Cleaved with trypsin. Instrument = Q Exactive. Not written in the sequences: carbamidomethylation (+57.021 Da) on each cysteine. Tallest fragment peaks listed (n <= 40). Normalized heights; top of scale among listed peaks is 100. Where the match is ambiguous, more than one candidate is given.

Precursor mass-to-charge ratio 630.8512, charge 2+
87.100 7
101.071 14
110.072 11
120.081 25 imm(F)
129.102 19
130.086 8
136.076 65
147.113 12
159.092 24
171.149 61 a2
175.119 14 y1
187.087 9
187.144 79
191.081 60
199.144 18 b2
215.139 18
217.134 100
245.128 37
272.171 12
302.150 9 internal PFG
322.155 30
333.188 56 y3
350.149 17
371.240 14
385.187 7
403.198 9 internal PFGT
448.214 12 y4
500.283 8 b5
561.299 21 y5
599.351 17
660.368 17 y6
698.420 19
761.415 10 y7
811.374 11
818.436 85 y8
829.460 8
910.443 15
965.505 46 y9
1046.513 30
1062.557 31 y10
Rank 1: VVPFGTVIDGTR (prob. 0.99)
Modifications: none | Matched intensity: 40% | Cleavages seen: 9 of 11 | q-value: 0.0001 | Neutral mass: 1259.688 Da